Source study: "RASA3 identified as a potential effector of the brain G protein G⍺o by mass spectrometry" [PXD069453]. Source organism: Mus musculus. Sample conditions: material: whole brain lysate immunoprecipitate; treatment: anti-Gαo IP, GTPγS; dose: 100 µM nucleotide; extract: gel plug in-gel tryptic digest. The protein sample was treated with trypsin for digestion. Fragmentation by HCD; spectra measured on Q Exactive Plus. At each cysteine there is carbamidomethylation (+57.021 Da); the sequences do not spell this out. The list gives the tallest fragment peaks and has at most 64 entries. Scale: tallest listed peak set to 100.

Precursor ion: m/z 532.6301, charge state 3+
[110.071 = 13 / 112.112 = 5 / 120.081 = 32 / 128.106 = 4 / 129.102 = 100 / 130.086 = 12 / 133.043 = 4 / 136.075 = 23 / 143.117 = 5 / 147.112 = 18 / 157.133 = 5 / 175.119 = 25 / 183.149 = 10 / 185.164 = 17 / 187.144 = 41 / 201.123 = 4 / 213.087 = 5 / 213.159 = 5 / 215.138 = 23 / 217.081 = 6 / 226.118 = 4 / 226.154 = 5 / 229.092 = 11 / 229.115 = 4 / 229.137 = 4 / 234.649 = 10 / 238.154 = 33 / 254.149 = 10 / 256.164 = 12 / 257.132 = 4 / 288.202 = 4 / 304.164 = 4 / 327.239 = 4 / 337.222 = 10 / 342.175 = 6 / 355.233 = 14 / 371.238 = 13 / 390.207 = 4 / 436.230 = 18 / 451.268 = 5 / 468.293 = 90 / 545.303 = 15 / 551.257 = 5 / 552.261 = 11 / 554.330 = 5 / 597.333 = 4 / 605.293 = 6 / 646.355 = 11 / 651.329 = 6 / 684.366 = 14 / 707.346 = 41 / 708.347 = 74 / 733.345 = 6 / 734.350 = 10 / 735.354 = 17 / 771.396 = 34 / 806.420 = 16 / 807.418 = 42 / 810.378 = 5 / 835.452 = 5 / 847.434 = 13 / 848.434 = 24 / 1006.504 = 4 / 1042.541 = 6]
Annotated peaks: 175.119 = y1, 185.164 = a2, 213.159 = b2, 234.649 = y4 2+, 342.175 = INN internal, 371.238 = y3, 451.268 = y4-NH3, 468.293 = y4, 554.330 = b5, 597.333 = y5, 684.366 = y6, 771.396 = y7, 1042.541 = y10
Candidate peptides: {"VINNITAVSSEPPVR": "secure, 99%"}
PTMs: none
Elemental formula: C69H118N20O23
Monoisotopic mass: 1594.8679 Da
Error: +0.4 ppm
Intensity explained: 23%
Bond coverage: 8 of 14
From protein: G protein-regulated inducer of neurite outgrowth 3 (Gprin3, Q8BWS5)
Location: 218-232
Species: Mus musculus
Precursor neutral mass: 1594.868 Da
Residues the ladder does not order: V1-I2, N3-I5, T6-V8, P13-V14